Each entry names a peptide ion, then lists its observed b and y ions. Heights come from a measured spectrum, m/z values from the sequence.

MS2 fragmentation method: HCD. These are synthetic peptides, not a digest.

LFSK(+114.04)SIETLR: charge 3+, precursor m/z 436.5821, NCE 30
175.119 22 y1
261.160 31 b2
288.203 13 y2
389.251 45 y3
480.777 11 y7^2
518.293 100 y4
524.293 22 y8^2
597.828 14 y9^2
631.377 26 y5
718.409 75 y6
960.547 6 y7

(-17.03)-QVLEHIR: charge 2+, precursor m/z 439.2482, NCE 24
175.119 35 y1
211.108 4 b2
277.656 24 y4^2
288.203 42 y2
324.192 30 b3
334.198 80 y5^2
383.732 4 y6^2
425.262 100 y3
453.234 5 b4
554.305 69 y4
590.293 28 b5
667.389 20 y5
703.377 11 b6

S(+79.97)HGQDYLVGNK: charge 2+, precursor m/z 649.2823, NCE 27
147.113 22 y1
261.156 20 y2
305.065 52 b2
318.177 100 y3
362.086 7 b3
417.246 41 y4
490.145 6 b4
530.330 13 y5
565.783 25 y10^2
605.172 10 b5
693.393 29 y6
768.235 9 b6
808.420 17 y7
881.319 17 b7
936.479 62 y8
980.387 17 b8
993.500 85 y9
1037.409 7 b9
1151.452 5 b10

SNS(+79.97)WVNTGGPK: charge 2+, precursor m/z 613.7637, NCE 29
147.113 7 y1
202.082 41 b2
244.166 9 y2
301.187 7 y3
358.208 16 y4
369.081 10 b3
429.727 6 y8^2
459.256 20 y5
573.299 96 y6
672.367 100 y7
858.447 54 y8
1025.445 22 y9

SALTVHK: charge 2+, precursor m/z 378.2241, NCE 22
147.113 8 y1
159.076 52 b2
272.160 9 b3
284.172 12 y2
299.190 43 y5^2
334.708 21 y6^2
373.208 3 b4
383.240 10 y3
484.288 55 y4
597.372 100 y5
609.336 6 b6
668.409 8 y6

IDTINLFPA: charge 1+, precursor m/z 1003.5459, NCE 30
187.108 51 y2
229.118 11 b2
330.166 55 b3
334.176 20 y3
557.293 100 b5
670.377 47 b6
817.445 17 b7

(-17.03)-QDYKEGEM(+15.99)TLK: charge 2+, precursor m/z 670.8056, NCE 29
147.113 72 y1
227.066 2 b2
260.197 31 y2
361.245 20 y3
390.130 5 b3
476.244 38 y8^2
490.687 10 b8^2
508.280 16 y4
518.225 18 b4
541.211 6 b9^2
557.776 100 y9^2
637.323 7 y5
647.267 57 b5
694.344 89 y6
704.289 7 b6
823.387 75 y7
833.331 16 b7
951.482 10 y8
980.367 10 b8
1081.414 15 b9
1194.498 11 b10

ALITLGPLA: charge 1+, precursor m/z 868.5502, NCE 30
185.128 24 b2
203.139 12 y2
298.213 29 b3
300.192 100 y3
357.213 72 y4
399.260 86 b4
470.297 31 y5
512.344 9 b5
569.366 15 b6
571.345 15 y6
666.419 5 b7
779.503 5 b8

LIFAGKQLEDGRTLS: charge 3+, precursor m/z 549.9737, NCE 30
106.050 1 y1
227.175 39 b2
374.244 5 b3
509.762 7 y9^2
533.304 31 y5
573.809 10 y10^2
602.320 30 y11^2
637.839 27 y12^2
648.331 23 y6
711.373 100 y13^2
767.915 11 y14^2
777.374 18 y7
890.458 29 y8
1018.516 25 y9

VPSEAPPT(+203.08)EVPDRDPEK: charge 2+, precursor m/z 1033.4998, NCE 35
197.128 38 b2
284.160 12 b3
373.208 79 y3
413.203 52 b4
484.240 77 b5
644.336 43 y5
791.883 33 y12^2
856.416 100 y7
955.484 40 y8
1084.527 13 y9
1485.707 10 y11
1582.760 51 y12